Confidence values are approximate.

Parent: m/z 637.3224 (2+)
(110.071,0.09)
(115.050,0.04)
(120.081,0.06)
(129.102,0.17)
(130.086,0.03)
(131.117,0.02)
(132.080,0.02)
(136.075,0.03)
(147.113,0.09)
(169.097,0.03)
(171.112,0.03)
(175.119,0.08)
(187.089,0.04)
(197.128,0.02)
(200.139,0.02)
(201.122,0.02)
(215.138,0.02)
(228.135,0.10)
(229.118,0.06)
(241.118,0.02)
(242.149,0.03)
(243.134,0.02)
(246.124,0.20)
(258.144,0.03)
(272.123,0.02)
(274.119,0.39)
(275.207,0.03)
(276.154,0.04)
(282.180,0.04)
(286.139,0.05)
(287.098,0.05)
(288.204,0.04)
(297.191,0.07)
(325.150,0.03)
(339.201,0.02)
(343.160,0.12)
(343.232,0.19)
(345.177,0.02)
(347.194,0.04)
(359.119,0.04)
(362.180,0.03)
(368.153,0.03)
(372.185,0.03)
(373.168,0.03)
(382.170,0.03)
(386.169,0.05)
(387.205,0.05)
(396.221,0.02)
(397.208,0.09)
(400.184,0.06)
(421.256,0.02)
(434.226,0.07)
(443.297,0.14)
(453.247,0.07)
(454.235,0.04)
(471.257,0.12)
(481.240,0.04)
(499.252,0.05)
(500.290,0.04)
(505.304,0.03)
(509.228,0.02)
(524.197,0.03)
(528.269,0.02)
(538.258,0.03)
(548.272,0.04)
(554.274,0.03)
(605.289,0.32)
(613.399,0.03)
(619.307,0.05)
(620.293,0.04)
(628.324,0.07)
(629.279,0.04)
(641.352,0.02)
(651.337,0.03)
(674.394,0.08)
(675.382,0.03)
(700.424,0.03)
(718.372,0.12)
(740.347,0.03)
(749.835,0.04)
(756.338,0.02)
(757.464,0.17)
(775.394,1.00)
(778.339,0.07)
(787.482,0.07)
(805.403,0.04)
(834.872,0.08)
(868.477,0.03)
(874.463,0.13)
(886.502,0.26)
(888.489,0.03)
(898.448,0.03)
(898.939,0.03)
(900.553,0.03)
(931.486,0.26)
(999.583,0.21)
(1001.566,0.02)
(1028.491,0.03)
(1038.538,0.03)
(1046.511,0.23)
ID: GGLDGVGLGNSAEK
Probability correct: 0.99
Runners-up: none
Modified residues: none
Elemental formula: C52H88N16O21
Calculated mass: 1272.6310 Da
Precursor error: -0.6 ppm
Share of listed intensity explained: 47%
Bond coverage: 12 of 13
Source protein: Probable peptidoglycan glycosyltransferase FtsW (Amuc_0658, B2UPW0)
Location: 235-248
Neutral mass: 1272.630 Da
Fragment assignments: 115.050 b(2), 129.102 y(1)-18, 130.086 y(1)-17, 147.113 y(1), 171.112 int. GL, 200.139 a(3), 201.122 int. LD-28, 228.135 b(3), 229.118 int. LD, 258.144 y(2)-18, 272.123 int. DGV, 276.154 y(2), 286.139 int. GLD, 325.150 b(4)-18, 343.160 b(4), 347.194 y(3), 372.185 a(5), 382.170 b(5)-18, 400.184 b(5), 434.226 y(4), 471.257 a(6), 481.240 b(6)-18, 499.252 b(6), 538.258 b(7)-18, 548.272 y(5), 605.289 y(6), 628.324 prec-18^2, 718.372 y(7), 775.394 y(8), 874.463 y(9), 931.486 y(10), 1028.491 y(11)-18, 1046.511 y(11)
Likely interfering peptide: SWIEGSGLPAKK [z=2] - 274.119 b(2), 275.207 y(2), 387.205 b(3), 443.297 y(4), 613.399 y(6), 886.502 y(9), 999.583 y(10)

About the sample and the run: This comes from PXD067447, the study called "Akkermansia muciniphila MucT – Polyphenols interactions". Taxonomy: Akkermansia muciniphila ATCC BAA-835. Sample conditions: strain: MucT (ATCC BAA-835); material: cells; medium: basal medium; treatment: vehicle control; time: 12 h. Proteins were proteolysed with trypsin. How were the spectra acquired? On Orbitrap Exploris 480, using HCD.